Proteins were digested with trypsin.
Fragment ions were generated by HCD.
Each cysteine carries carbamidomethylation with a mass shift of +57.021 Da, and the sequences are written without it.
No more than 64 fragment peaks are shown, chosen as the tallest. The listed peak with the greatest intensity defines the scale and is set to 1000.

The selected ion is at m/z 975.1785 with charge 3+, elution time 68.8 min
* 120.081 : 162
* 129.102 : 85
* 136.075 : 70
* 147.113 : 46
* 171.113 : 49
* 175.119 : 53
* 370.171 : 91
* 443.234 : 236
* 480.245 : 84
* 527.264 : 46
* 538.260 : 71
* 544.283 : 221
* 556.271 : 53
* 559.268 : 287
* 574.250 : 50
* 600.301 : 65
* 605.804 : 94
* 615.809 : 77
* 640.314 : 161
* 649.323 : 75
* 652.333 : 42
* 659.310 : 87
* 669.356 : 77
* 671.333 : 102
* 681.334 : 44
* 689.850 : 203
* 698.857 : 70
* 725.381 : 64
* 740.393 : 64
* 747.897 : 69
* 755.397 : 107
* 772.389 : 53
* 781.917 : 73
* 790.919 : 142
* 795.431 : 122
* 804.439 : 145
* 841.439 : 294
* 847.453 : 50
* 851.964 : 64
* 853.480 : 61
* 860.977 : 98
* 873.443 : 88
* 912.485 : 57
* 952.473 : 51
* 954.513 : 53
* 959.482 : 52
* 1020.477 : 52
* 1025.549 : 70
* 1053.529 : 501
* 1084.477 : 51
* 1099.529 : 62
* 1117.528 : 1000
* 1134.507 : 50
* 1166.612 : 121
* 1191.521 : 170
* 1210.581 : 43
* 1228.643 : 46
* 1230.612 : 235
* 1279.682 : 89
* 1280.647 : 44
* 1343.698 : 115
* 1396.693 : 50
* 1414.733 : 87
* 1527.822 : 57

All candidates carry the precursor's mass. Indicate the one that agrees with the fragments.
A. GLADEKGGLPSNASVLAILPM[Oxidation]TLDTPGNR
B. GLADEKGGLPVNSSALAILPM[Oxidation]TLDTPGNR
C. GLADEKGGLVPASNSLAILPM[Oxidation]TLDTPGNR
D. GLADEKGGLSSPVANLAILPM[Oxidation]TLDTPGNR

Pick A, GLADEKGGLPSNASVLAILPM[Oxidation]TLDTPGNR.

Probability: 99%
Interpreted peaks:
ion	m/z
y1 +R	175.119
y4 +PGN	443.234
y5 +T	544.283
y6 +D	659.310
y7 +L	772.389
y8 +T	873.443
y9 +M[Oxidation]	1020.477
y10 +P	1117.528
y10(2+)	559.268
y11 +L	1230.612
y11(2+)	615.809
y12 +I	1343.698
y13 +A	1414.733
y14 +L	1527.822
b2 +GL	171.113
b7	671.333
b9 +GL	841.439
b13(2+)	605.804
b14(2+) +S	649.323
b15 +V	1396.693
b15(2+)	698.857
b16(2+) +L	755.397
b17(2+) +A	790.919
b18(2+) +I	847.453
y10-CH4SO	1053.529
y10-H2O	1099.529
y11-CH4SO	1166.612
b14-H2O(2+)	640.314
b15-H2O(2+)	689.850
b17-H2O(2+)	781.917
internal PSNA	370.171
internal PSNASV	556.271
internal PM[Oxidation]TLD	574.250